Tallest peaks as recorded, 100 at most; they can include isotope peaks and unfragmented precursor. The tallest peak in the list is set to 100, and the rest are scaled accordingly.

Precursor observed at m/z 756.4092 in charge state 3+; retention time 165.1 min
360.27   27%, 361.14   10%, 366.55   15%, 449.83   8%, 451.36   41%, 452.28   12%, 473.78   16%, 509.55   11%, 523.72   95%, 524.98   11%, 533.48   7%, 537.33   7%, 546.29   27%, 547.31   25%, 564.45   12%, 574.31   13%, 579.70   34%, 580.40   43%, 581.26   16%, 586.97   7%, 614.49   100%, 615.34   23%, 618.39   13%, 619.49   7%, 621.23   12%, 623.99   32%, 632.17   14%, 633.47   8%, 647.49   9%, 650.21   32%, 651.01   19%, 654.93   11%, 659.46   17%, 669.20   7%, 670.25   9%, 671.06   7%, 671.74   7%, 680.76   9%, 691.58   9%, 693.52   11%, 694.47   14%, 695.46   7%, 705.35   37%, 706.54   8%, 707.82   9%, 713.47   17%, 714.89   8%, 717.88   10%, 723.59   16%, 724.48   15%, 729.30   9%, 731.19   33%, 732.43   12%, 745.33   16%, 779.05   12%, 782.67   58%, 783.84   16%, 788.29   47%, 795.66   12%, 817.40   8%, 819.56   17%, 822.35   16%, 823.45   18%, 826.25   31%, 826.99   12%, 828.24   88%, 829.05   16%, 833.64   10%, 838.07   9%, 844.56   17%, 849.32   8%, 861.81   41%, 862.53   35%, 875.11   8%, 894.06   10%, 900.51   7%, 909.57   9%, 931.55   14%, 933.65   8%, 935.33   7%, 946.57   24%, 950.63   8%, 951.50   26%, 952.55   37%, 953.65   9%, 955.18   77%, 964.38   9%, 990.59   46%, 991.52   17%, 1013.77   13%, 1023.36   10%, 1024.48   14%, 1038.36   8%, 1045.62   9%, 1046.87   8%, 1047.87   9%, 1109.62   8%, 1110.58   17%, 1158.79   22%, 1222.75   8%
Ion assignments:
360.27	y3
546.29	y4
693.52	y5
822.35	y6
951.50	y7
1109.62	y9
1222.75	y10
533.48	b2
946.57	b6
1045.62	b7
1158.79	b8
579.70	b8++
723.59	b11++
788.29	b12++
861.81	b13++
713.47	b4-H2O
650.21	b10-H2O++
614.49	b9-H2O++ or b3-H2O
Peptide candidates:
- [TMTpro]-DLVVSQVISAEEFWANR - very likely, 90%
Mods: a TMTpro tag on the N-terminus
Elemental formula: C96[13C]7H160N24[15N]2O31
Calculated mass: 2266.1918 Da
Cleavages seen: 9 of 16
Protein: General transcription factor IIH subunit 1 (GTF2H1, P32780)
Measured neutral mass: 2266.206 Da

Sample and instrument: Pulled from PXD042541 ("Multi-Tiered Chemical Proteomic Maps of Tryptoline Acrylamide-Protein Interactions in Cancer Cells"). Organism: Homo sapiens. Sample conditions: strain: Ramos; material: cells. Proteins were cut into peptides with trypsin. Precursors were fragmented using CID. The fragment scans are low resolution (about ±0.5 m/z).